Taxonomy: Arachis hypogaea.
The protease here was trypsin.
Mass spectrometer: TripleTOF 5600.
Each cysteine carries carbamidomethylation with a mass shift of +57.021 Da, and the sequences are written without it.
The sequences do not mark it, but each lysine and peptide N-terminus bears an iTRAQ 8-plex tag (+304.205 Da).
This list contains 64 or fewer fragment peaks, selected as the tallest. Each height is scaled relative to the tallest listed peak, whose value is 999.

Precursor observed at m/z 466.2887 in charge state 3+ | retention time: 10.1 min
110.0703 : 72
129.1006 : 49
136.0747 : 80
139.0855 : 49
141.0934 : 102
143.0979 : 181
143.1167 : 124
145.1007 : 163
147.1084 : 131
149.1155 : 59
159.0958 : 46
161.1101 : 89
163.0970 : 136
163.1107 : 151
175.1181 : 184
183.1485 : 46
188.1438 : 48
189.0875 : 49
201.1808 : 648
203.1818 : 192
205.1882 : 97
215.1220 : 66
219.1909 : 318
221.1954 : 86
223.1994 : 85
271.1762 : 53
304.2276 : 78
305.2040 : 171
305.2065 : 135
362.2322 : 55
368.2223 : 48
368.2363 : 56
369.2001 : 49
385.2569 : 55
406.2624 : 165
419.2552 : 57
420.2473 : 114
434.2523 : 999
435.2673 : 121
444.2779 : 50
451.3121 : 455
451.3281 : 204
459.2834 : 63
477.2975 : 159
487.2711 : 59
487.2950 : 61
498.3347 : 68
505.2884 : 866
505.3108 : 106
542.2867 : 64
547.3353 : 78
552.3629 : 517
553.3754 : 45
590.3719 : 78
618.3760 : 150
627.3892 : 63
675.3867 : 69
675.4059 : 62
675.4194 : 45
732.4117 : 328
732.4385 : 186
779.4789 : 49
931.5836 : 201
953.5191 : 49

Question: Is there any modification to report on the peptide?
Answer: No reportable modification.

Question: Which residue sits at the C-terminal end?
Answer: Lysine, symbol K.

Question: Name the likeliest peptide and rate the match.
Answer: EAIGGITK
Conf.: high

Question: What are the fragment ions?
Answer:
- a1, 406.2624
- b1, 434.2523
- y1, 451.3121
- a2, 477.2975
- b2-H2O, 487.2711
- b2, 505.2884
- y2, 552.3629
- a3, 590.3719
- b3, 618.3760
- b4, 675.4059
- b5, 732.4117
- y5, 779.4789

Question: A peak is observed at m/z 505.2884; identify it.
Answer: The annotation at m/z 505.2884 is b2, which stands for the first 2 residues (EA), charge 1+.